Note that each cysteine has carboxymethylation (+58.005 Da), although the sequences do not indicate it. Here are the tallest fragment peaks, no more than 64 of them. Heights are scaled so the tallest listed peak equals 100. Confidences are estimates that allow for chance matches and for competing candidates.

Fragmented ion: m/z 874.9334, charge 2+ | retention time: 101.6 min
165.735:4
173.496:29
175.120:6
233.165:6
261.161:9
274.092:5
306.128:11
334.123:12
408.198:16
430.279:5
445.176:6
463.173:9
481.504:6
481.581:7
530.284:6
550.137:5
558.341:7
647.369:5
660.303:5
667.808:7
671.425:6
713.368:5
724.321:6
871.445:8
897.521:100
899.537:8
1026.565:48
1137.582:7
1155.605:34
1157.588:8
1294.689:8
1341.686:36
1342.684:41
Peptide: LFM[+15.9949]WEEPEIQAALR 99%
PTMs: oxidation on M3 | Molecular formula: C80H121N19O23S | Monoisotopic mass: 1747.8603 Da | Mass error: -4.6 ppm | Explained intensity: 71% | Bond coverage: 9 of 13 | Order not fixed by the main ion series: L1-F2, P7-E8, A11-L13
Assigned peaks:
165.735:4 = n/a
173.496:29 = n/a
175.120:6 = y1
233.165:6 = a2
261.161:9 = b2
274.092:5 = n/a
306.128:11 = int(M[+15.9949]W-CO)
334.123:12 = int(M[+15.9949]W)
408.198:16 = b3
430.279:5 = y4
445.176:6 = int(WEE)
463.173:9 = n/a
481.504:6 = n/a
481.581:7 = n/a
530.284:6 = n/a
550.137:5 = n/a
558.341:7 = y5
647.369:5 = n/a
660.303:5 = n/a
667.808:7 = n/a
671.425:6 = y6
713.368:5 = n/a
724.321:6 = n/a
871.445:8 = n/a
897.521:100 = y8
899.537:8 = n/a
1026.565:48 = y9
1137.582:7 = n/a
1155.605:34 = y10
1157.588:8 = n/a
1294.689:8 = n/a
1341.686:36 = y11
1342.684:41 = y11 isotope

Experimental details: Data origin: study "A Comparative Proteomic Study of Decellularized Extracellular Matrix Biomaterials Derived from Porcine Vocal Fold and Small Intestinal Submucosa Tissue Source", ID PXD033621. The biological material was derived from Sus scrofa. Experimental condition: material: vocal fold; treatment: decellularized. Protease: trypsin. Mass spectrometer: Orbitrap Fusion.